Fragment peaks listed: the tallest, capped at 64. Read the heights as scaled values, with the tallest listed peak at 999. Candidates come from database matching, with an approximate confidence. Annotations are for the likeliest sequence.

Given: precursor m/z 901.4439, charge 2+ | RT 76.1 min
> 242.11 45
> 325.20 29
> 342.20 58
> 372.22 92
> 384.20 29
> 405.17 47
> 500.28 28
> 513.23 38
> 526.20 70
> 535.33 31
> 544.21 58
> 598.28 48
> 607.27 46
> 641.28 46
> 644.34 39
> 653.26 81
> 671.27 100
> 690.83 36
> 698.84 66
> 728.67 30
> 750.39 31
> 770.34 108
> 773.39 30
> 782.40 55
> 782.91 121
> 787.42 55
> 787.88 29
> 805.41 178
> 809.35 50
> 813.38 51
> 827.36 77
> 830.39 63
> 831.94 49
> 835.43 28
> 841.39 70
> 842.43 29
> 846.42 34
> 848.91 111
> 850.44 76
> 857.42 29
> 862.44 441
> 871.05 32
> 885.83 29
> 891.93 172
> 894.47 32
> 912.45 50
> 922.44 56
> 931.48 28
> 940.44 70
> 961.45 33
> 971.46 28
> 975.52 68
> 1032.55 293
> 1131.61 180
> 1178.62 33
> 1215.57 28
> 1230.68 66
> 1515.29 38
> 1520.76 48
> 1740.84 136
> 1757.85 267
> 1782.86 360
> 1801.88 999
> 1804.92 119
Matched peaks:
| m/z | ion |
|---|---|
| 805.41 | y7 |
| 862.44 | y8 |
| 975.52 | y9 |
| 1032.55 | y10 |
| 1131.61 | y11 |
| 1230.68 | y12 |
| 671.27 | b6 |
| 770.34 | b7 |
| 827.36 | b8 |
| 940.44 | b9 |
| 372.22 | y3-17 |
| 787.42 | y7-18 |
| 607.27 | b6-64 |
| 653.26 | b6-18 |
| 809.35 | b8-18 |
| 912.45 | a9 |
| 1801.88 | parent |
Sequences that fit:
1. M(ox)SSSYVVGIGPFGDITR | 90%
Mods: oxidation on M1; Chemical formula: C79H124N20O26S; Monoisotopic mass: 1800.8716 Da; Precursor error: +0.9 ppm; Matched intensity: 50%; Bonds covered: 6 of 16; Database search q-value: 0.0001; Observed mass: 1800.873 Da

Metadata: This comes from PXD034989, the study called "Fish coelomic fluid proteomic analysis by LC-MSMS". The digest was prepared with trypsin. Tandem mass spectra were obtained on timsTOF Pro.